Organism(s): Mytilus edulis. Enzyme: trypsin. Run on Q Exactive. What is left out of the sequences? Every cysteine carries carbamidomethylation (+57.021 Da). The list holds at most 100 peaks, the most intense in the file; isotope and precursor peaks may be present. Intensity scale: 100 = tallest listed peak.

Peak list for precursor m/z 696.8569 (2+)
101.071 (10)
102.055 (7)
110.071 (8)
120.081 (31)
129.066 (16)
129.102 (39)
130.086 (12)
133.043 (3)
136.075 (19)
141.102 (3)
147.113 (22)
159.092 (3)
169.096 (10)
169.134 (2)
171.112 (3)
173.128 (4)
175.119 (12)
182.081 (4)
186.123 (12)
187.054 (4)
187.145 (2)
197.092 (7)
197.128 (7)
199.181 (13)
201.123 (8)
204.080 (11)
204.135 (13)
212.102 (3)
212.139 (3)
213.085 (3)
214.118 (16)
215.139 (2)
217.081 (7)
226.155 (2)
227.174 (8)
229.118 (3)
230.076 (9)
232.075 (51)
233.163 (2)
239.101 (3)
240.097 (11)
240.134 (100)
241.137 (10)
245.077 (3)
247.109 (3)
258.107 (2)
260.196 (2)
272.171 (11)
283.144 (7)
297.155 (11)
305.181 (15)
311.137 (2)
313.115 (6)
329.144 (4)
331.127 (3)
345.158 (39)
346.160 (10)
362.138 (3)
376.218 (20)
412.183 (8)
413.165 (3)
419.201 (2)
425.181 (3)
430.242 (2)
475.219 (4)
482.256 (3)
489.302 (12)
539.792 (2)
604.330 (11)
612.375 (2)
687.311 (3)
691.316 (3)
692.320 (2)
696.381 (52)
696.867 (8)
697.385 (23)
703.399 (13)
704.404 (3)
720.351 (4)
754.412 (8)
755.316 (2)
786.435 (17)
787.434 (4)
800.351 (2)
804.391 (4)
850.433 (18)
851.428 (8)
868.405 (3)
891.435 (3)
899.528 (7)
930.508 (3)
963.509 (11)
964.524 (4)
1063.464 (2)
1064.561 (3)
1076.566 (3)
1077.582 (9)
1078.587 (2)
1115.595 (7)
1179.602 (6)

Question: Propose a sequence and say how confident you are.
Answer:
#1 VNDTIM(ox)VDIATGK (prob. 99%)

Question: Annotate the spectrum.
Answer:
| m/z | ion |
|---|---|
| 147.113 | y1 |
| 204.135 | y2 |
| 305.181 | y3 |
| 376.218 | y4 |
| 489.302 | y5 |
| 604.330 | y6 |
| 703.399 | y7 |
| 850.433 | y8 |
| 963.509 | y9 |
| 482.256 | y9 2+ |
| 1064.561 | y10 |
| 1179.602 | y11 |
| 214.118 | b2 |
| 329.144 | b3 |
| 129.102 | y1-H2O |
| 130.086 | y1-NH3 |
| 786.435 | y8-CH4SO |
| 1115.595 | y11-CH4SO |
| 197.092 | b2-NH3 |
| 311.137 | b3-H2O |
| 412.183 | b4-H2O |
| 413.165 | b4-NH3 |
| 186.123 | a2 |
| 313.115 | int(NDT-H2O) |
| 331.127 | int(NDT) |
| 362.138 | int(M(ox)VD) |
| 475.219 | int(IM(ox)VD) |
| 704.404 | y7 isotope |
| 787.434 | y8-CH4SO isotope |

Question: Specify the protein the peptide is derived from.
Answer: 40S ribosomal protein S4 (MEDL_13267, A0A8S3QPG8), residues 157 to 169; the same sequence is also encoded elsewhere (other genes: 1).

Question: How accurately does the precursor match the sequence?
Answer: Since the calculated m/z is 696.8556, the error works out to +1.9 ppm.

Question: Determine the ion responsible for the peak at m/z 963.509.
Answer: m/z 963.509 is labelled y9, which refers to the last 9 residues (IMVDIATGK), charge 1+.

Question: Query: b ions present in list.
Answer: b2 and b3.